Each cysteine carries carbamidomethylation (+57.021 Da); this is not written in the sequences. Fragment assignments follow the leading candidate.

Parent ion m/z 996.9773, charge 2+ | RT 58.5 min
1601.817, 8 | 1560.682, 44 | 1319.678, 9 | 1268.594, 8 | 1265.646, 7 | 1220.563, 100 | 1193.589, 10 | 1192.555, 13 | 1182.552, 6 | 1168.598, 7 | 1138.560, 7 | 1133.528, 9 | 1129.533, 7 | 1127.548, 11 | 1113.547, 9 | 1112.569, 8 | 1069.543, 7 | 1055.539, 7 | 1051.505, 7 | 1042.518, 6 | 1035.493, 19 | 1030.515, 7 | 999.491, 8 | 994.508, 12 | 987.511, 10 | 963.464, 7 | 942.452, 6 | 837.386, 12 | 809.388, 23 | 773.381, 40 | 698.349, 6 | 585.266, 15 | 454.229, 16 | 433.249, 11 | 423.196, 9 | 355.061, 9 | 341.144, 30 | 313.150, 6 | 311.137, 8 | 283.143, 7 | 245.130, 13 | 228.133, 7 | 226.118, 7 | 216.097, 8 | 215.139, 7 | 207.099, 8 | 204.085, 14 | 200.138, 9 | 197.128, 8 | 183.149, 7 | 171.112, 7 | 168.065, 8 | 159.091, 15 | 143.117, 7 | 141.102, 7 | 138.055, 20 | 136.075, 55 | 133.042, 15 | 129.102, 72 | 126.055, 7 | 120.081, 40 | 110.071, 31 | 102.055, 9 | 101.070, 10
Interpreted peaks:
  433.25 y4
  773.38 y8
  311.14 b2
  809.39 b6
  1035.49 b8
  1220.56 b10
  1560.68 b14
  837.39 b15^2+
  171.11 y2-H2O
  283.14 a2
  341.14 int PGGE
  454.23 int PGGEL
  585.27 int PGGELM
  101.07 Imm-Q
  102.06 Imm-E
  120.08 Imm-F
  136.08 Imm-Y
Match: FYLNRDPEGQPGGELMLG
Reliability: 90%
Chemical formula: C88H133N23O28S
Theoretical neutral mass: 1991.9411 Da
Precursor error: -0.5 ppm
Intensity explained: 47%
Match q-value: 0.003
Precursor neutral mass: 1991.940 Da

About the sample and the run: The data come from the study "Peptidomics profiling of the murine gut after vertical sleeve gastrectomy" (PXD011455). Source organism: Mus musculus. The study asks whether raised plasma GLP-1 and PYY after bariatric surgery come from changes in gut hormone production. Peptides were profiled in stomach, intestinal regions and pancreas of mice after vertical sleeve gastrectomy or sham surgery. Sample details: extract: 80% acetonitrile supernatant, HLB solid phase extraction, reduced and alkylated peptides. Data were acquired on peptides that had not been treated with a protease. For these measurements the instrument was Q Exactive.